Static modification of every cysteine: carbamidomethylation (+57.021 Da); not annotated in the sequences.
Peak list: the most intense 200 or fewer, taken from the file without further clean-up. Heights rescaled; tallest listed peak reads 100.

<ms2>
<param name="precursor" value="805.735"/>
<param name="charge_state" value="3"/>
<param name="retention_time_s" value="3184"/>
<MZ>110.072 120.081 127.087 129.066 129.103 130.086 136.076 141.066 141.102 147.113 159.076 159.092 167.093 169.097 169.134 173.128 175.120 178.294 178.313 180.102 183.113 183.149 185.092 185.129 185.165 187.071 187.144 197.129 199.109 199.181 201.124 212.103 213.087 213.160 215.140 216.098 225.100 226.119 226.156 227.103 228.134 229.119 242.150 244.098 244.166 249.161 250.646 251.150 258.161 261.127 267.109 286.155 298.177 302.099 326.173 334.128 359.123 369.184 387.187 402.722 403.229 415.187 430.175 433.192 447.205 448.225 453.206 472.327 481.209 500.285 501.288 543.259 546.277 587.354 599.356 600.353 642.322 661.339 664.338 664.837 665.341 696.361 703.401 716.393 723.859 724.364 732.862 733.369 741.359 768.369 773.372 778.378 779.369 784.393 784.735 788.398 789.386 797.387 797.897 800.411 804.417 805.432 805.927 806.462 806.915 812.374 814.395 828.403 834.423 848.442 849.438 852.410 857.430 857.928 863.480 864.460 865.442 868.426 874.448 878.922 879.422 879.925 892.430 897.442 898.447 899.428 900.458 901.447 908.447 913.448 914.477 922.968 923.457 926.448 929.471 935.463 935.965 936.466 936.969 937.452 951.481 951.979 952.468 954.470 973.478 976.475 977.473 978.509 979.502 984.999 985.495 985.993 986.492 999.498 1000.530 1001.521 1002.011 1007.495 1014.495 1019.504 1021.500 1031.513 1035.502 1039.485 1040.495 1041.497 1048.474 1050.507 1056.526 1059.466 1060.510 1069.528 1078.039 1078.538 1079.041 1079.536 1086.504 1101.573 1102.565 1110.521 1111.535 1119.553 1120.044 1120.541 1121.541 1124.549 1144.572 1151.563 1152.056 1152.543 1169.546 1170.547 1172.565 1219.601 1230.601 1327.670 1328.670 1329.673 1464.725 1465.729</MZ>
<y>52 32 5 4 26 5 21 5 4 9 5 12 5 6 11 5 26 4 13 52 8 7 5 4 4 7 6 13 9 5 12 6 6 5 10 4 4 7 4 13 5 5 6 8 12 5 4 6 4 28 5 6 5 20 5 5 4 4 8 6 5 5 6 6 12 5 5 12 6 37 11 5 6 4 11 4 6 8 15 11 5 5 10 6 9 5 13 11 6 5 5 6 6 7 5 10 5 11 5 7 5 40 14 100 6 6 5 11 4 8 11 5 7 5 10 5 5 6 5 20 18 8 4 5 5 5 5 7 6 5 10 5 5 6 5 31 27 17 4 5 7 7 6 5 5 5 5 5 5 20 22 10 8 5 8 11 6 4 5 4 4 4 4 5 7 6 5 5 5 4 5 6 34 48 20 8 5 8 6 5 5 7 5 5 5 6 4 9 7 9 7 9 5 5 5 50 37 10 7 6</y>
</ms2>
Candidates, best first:
#1 IM[Oxidation]WVLYEHPETHFEDLALR [99%]
Modified residues: oxidation on M2 | Molecular formula: C112H163N27O31S | Matched intensity: 45% | Bonds covered: 15 of 18 | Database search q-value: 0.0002 | Precursor neutral mass: 2414.183 Da
Fragment assignments:
175.120	y1
472.327	y4
587.354	y5
716.393	y6
1000.530	y8
1101.573	y9
1230.601	y10
1327.670	y11
664.338	y11++
1464.725	y12
732.862	y12++
797.387	y13++
878.922	y14++
935.463	y15++
984.999	y16++
1078.039	y17++
1151.563	y18++
261.127	b2
447.205	b3
546.277	b4
951.481	b7
723.859	y12-H2O++
926.448	y15-H2O++
976.475	y16-NH3++
1069.528	y17-NH3++
1119.553	y18-CH4SO++
197.129	b2-CH4SO
185.129	int(LA)
185.165	int(VL-CO)
199.109	int(PE-CO)
201.124	int(DL-CO)
213.160	int(VL)
227.103	int(PE)
229.119	int(DL)
258.161	int(WV-CO)
267.109	int(EH)
286.155	int(WV)
430.175	int(YEH)
433.192	int(M[Oxidation]WV)
543.259	int(LYEH)
110.072	imm. H
120.081	imm. F
136.076	imm. Y
159.092	imm. W
664.837	y11++ M+1
665.341	y11++ M+2
724.364	y12-H2O++ M+1
733.369	y12++ M+1
879.422	y14++ M+1
879.925	y14++ M+2
935.965	y15++ M+1
936.466	y15++ M+2
936.969	y15++ M+3
985.495	y16++ M+1
985.993	y16++ M+2
986.492	y16++ M+3
1078.538	y17++ M+1
1079.041	y17++ M+2
1079.536	y17++ M+3
1152.056	y18++ M+1
1328.670	y11 M+1
1329.673	y11 M+2
1465.729	y12 M+1

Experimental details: Peptides were generated by digestion with trypsin. Setup: Orbitrap Fusion Lumos, HCD.